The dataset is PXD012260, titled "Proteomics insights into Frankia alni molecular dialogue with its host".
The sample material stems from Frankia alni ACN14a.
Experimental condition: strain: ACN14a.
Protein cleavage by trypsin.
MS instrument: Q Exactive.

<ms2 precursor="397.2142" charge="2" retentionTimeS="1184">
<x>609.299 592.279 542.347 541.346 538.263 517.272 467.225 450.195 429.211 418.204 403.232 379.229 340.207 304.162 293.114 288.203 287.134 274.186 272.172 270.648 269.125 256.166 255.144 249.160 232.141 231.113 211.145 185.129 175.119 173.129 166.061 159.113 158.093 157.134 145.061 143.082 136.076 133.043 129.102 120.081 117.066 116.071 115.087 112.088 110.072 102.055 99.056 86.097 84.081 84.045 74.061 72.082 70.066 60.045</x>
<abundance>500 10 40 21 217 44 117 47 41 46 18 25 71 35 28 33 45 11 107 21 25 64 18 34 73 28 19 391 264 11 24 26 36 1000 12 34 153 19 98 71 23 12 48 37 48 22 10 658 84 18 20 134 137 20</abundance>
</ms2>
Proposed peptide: ALAAYER
P(correct): 95%
Runners-up: none found
PTMs: none
Molecular formula: C35H56N10O11
Error: +1.1 ppm
Backbone bonds with an ion: 5 of 6
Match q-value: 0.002
From protein: Acetyltransferase (FRAAL5990, Q0RD58)
Organism: Frankia alni
Measured neutral mass: 792.414 Da
Annotated peaks:
m/z 84.045: imm. E-H2O
m/z 86.097: imm. L/I
m/z 102.055: imm. E
m/z 112.088: imm. R-NH3
m/z 115.087: internal AA-CO
m/z 136.076: imm. Y
m/z 143.082: internal AA
m/z 157.134: a2
m/z 158.093: y1-NH3
m/z 175.119: y1
m/z 185.129: b2
m/z 256.166: b3
m/z 287.134: y2-NH3
m/z 293.114: internal YE
m/z 304.162: y2
m/z 450.195: y3-NH3
m/z 467.225: y3
m/z 538.263: y4
m/z 592.279: y5-NH3
m/z 609.299: y5